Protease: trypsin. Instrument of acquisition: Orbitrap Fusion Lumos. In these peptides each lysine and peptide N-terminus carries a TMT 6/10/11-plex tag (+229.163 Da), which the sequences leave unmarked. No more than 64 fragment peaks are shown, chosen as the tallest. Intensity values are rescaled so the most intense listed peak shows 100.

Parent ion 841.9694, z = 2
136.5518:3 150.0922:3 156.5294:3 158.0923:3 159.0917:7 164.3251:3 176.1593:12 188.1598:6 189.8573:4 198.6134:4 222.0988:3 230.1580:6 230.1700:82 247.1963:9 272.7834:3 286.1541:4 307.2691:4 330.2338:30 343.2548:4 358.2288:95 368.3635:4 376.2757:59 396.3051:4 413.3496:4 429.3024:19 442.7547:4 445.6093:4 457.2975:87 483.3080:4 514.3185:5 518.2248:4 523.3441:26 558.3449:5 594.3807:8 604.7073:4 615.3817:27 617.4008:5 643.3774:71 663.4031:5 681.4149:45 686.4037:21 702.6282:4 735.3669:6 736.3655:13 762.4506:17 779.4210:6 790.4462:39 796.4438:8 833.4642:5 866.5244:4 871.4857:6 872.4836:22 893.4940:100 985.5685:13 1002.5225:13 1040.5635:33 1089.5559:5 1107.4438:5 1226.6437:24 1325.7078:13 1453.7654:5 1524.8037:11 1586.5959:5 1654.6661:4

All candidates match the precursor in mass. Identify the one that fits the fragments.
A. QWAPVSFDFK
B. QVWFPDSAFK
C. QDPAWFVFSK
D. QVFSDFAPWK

Final answer: B, QVWFPDSAFK. Matching b and y ions: 5 for A, 15 for B, 3 for C and 5 for D.

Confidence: secure
Annotation:
159.0917 Imm-W
230.1700 intact tag
286.1541 internal-VW
330.2338 a1+
358.2288 b1+
376.2757 y1+
429.3024 a2+
457.2975 b2+
518.2248 internal-PDSAF
523.3441 y2+
594.3807 y3+
615.3817 a3+
643.3774 b3+
663.4031 y4-H2O+
681.4149 y4+
762.4506 a4+
779.4210 y5-NH3+
790.4462 b4+
796.4438 y5+
833.4642 prec-NH3++
893.4940 y6+
1002.5225 b6+
1040.5635 y7+
1089.5559 b7+
1226.6437 y8+
1325.7078 y9+